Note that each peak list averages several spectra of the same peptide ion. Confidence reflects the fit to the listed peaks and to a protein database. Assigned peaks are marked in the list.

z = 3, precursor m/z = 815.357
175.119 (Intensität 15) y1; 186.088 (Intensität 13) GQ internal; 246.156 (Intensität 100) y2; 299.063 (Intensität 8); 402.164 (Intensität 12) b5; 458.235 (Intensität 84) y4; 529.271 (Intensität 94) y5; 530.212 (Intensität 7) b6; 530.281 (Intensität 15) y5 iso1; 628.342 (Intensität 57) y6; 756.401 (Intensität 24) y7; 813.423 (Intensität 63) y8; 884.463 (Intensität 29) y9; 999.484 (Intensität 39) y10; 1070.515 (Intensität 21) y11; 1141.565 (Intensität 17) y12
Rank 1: ADSGAQTN[+0.9840]N[+0.9840]GQAN[+0.9840]AAADAGQVAPDAR
ID confidence: high, 98%
Modified residues: deamidation on N8, deamidation on N9 and deamidation on N13 | Molecular formula: C95H150N32O44 | Calculated mass: 2443.0484 Da | Backbone bonds with an ion: 13 of 25 | Order not shown by the fragments: A1-A5, T7-A14, P23-D24

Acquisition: The sample was prepared from Escherichia coli. Method used for fragmentation: HCD.